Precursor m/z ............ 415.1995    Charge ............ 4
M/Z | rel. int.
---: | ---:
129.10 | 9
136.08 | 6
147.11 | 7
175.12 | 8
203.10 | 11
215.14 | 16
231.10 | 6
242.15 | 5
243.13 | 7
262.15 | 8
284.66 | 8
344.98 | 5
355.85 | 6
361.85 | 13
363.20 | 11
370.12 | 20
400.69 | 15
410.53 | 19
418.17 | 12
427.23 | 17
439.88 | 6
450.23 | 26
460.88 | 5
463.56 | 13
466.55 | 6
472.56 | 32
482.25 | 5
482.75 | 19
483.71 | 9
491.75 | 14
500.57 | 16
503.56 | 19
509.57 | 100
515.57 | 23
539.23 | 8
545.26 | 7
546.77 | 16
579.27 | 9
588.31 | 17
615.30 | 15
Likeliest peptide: LEGEHERDLESTSR, high
Backbone bonds with an ion: 11 of 13
Source protein: Zinc finger CCCH domain-containing protein 13 (ZC3H13, Q5T200)
Order not fixed by the main ion series: G3-E4, R7-D8
Peaks accounted for: y12+++ 472.56, y4+ 450.23, y13+++ 515.57, y10+++ 410.53, y9++ 546.77, a2+ 215.14, y10++ 615.30, y3+ 363.20, y5+ 579.27, b8++ 483.71, y2+ 262.15, y1+ 175.12, b2+ 243.13, y8++ 482.25

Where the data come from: The specimen is from Homo sapiens. The sample: strain: U2OS; treatment: untreated; time: 0 h; extract: His10-SUMO-2 conjugate purification (denaturing). Protease used: trypsin. Precursor fragmentation: HCD.